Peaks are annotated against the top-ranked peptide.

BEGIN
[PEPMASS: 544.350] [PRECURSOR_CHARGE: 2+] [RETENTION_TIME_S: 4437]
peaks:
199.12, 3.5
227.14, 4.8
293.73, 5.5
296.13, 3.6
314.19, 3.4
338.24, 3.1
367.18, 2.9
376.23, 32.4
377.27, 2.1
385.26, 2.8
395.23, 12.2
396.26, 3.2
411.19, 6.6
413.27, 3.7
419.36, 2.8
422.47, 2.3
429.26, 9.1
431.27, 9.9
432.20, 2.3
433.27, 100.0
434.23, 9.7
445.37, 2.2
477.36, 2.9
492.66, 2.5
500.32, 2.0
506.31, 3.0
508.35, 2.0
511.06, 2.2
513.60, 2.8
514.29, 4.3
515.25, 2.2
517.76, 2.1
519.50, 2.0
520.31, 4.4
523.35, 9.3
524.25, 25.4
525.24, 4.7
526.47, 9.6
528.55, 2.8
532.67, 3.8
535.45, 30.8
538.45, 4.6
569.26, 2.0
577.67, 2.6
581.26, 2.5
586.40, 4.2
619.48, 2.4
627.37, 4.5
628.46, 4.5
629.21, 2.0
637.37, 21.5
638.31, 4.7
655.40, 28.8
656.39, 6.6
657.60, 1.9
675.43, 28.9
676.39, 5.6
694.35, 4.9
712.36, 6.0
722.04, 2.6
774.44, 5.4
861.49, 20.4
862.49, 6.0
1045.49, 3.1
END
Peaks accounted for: 376.23 is y1; 433.27 is y2; 675.43 is y4; 774.44 is y5; 861.49 is y6; 431.27 is y6^2; 227.14 is b2; 314.19 is b3; 413.27 is b4; 655.40 is b6; 712.36 is b7; 296.13 is b3-18; 395.23 is b4-18; 524.25 is b5-18; 637.37 is b6-18; 694.35 is b7-18; 199.12 is a2; 385.26 is a4; 514.29 is a5; 627.37 is a6; 535.45 is p-18^2; 377.27 is y1+i; 396.26 is b4-18+i; 434.23 is y2+i; 525.24 is b5-18+i; 638.31 is b6-18+i; 656.39 is b6+i; 676.39 is y4+i; 862.49 is y6+i
Leading candidate: ILSVELGK(+229.16) - high, 98%
Monoisotopic mass: 1086.6852 Da
Backbone bonds with an ion: 5 of 7
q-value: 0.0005
Source protein: Acyl-CoA (8-3)-desaturase (FADS1, O60427)
Position in protein: 244-251
Organism: Homo sapiens
Precursor neutral mass: 1086.685 Da
Residues whose order the peaks leave open: E5-L6

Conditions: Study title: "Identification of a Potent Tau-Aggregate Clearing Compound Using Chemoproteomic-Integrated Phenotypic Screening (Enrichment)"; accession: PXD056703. Derived from Homo sapiens. Conditions of this sample: strain: SH-SY5Y; material: cell lysate; extract: streptavidin enrichment of probe-labelled proteins. Digestion protease: trypsin. Instrument: Orbitrap Fusion Lumos; fragmentation: CID. Fragment masses are of low resolution, good to about 0.5 m/z.